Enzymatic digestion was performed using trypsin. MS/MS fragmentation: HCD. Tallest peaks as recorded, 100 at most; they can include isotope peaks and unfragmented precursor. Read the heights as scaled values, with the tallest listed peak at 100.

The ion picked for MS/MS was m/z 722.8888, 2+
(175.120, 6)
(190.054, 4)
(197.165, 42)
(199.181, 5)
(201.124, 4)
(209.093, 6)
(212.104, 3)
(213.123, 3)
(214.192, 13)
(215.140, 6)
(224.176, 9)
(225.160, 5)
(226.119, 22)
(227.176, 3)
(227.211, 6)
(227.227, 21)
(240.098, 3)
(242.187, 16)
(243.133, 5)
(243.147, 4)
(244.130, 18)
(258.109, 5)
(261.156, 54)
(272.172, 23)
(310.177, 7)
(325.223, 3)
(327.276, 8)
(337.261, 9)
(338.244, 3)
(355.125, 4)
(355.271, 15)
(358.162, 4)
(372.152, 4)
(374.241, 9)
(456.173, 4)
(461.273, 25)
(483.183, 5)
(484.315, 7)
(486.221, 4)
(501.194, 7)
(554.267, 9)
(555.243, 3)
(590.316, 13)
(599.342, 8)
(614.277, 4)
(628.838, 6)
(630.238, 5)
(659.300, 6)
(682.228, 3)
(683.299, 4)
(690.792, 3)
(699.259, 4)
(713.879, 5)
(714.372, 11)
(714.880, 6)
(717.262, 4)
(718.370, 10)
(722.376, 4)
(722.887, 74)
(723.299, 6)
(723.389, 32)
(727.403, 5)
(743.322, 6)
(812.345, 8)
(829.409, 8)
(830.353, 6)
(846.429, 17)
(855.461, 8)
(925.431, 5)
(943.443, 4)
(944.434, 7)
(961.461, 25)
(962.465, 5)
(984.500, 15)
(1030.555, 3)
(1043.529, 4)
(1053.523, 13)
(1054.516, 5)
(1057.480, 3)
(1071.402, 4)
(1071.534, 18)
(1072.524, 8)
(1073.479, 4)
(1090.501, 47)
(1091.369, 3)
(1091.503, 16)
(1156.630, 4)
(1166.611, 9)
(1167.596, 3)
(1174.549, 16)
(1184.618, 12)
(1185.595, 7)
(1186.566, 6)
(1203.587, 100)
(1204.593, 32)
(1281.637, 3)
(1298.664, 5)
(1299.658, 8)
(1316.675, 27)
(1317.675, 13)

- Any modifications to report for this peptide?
  No modification to report.

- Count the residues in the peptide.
  Number of residues: 12.

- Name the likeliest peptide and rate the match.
  KIIEDQQESINK (confident, 99%)

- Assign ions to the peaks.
  199.181 (internal II-CO), 201.124 (internal SI), 214.192 (a2), 215.140 (internal IE-CO), 224.176 (b2-H2O), 225.160 (b2-NH3), 227.176 (internal II), 240.098 (internal QE-H2O), 242.187 (b2), 243.133 (internal IE), 243.147 (y2-H2O), 244.130 (y2-NH3), 258.109 (internal QE), 261.156 (y2), 327.276 (a3), 337.261 (b3-H2O), 338.244 (b3-NH3), 355.271 (b3), 358.162 (internal IED), 372.152 (internal DQQ), 374.241 (y3), 461.273 (y4), 484.315 (b4), 486.221 (internal IEDQ), 501.194 (internal EDQQ), 590.316 (y5), 599.342 (b5), 713.879 (p-H2O^2), 714.372 (p-NH3^2), 714.880 (p-NH3^2 iso1), 718.370 (y6), 722.887 (p^2), 723.389 (p^2 iso1), 727.403 (b6), 829.409 (y7-NH3), 846.429 (y7), 855.461 (b7), 943.443 (y8-H2O), 944.434 (y8-NH3), 961.461 (y8), 962.465 (y8 iso1), 984.500 (b8), 1053.523 (b9-H2O), 1071.534 (b9), 1073.479 (y9-NH3), 1090.501 (y9), 1091.503 (y9 iso1), 1156.630 (a10), 1166.611 (b10-H2O), 1167.596 (b10-NH3), 1184.618 (b10), 1186.566 (y10-NH3), 1203.587 (y10), 1204.593 (y10 iso1), 1281.637 (b11-NH3), 1298.664 (b11), 1299.658 (b11 iso1), 1316.675 (y11), 1317.675 (y11 iso1)

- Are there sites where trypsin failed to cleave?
  1, namely after K1.

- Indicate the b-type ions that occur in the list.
  b2, b3, b4, b5, b6, b7, b8, b9, b10 and b11.